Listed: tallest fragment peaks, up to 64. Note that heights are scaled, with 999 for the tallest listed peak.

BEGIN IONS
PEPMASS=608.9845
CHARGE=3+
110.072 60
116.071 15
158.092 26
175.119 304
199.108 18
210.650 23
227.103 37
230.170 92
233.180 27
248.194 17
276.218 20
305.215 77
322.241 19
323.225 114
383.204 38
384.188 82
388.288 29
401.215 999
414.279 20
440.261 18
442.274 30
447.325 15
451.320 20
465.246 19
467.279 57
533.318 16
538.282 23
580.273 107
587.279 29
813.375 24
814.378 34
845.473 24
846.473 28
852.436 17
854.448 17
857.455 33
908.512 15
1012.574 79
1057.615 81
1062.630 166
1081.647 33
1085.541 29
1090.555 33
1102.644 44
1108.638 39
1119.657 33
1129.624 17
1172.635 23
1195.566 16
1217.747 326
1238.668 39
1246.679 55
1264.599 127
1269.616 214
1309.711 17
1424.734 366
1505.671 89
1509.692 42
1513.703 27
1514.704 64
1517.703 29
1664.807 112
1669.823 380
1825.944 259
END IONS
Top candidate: [+304.2071]-C[+57.0215]DK[+304.2071]PEADPER
Assignment confidence: 99%
PTMs: a TMTpro tag on the N-terminus, carbamidomethylation on C1 and a TMTpro tag on K3
Chemical formula: C64[13C]14H127N17[15N]4O26S
Monoisotopic mass: 1823.9333 Da
Explained intensity: 43%
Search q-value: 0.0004
Protein: Translation initiation factor IF-2, mitochondrial (MTIF2, A0A9F2QZY4)
Position in protein: 83-92
Interpreted peaks:
175.119	y1
401.215	y3
587.279	y5
813.375	y7
465.246	b1
580.273	b2
1012.574	b3
1238.668	b5
1309.711	b6
1424.734	b7
158.092	y1-NH3
383.204	y3-H2O
384.188	y3-NH3
199.108	internal-PE-CO
227.103	internal-PE
305.215	intact tag

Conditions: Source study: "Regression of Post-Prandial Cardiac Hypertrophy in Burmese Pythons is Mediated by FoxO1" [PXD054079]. The sample material stems from Python bivittatus. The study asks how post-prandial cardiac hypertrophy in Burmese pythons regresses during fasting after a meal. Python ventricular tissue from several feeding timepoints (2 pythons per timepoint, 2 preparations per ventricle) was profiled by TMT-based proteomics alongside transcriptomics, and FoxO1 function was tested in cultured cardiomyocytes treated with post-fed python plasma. Digestion protease: trypsin. Acquisition was done on Q Exactive HF-X. Where isotope peaks gave a fragment's charge, it was converted to its singly charged m/z.